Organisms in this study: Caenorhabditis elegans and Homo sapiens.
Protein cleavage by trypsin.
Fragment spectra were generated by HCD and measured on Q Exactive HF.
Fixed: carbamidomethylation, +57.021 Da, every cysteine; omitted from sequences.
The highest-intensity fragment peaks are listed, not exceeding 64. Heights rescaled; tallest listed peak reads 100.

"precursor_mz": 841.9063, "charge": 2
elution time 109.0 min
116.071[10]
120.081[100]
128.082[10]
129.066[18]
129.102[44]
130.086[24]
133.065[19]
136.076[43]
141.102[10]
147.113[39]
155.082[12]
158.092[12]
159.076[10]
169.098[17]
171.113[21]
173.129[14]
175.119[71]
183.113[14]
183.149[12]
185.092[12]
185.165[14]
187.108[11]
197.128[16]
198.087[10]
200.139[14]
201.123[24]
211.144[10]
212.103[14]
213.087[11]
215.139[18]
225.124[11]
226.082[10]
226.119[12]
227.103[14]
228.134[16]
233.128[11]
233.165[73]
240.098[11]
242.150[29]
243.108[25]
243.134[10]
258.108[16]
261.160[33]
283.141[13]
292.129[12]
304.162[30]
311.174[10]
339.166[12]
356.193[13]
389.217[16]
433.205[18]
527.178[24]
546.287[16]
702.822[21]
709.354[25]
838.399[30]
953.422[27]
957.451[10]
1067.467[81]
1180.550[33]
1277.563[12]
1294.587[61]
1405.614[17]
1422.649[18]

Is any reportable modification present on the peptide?
No, there is none to report.

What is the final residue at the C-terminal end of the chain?
Arginine, i.e. R.

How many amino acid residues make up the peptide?
Peptide length = 13 residues.

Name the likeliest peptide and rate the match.
FLQNINDEYLEER
Conf.: high

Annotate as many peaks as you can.
175.12: y1 +R, 304.16: y2 +E, 433.21: y3 +E, 546.29: y4 +L, 709.35: y5 +Y, 838.40: y6 +E, 953.42: y7 +D, 1067.47: y8 +N, 1180.55: y9 +I, 1294.59: y10 +N, 1422.65: y11 +Q, 261.16: b2 +FL, 389.22: b3 +Q, 158.09: y1-NH3, 1277.56: y10-NH3, 1405.61: y11-NH3, 702.82: y11-H2O²⁺, 233.17: a2, 200.14: NI-CO internal, 215.14: LE-CO internal, 225.12: LE-H2O internal, 228.13: NI internal, 242.15: LQ internal, 243.11: QN internal, 243.13: LE internal, 356.19: LQN internal, 120.08: imm(F), 136.08: imm(Y)

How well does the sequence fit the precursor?
Referenced to the computed m/z of 841.9047, the error is +1.9 ppm.

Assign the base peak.
At m/z 120.081: imm(F), corresponding to the immonium ion of phenylalanine.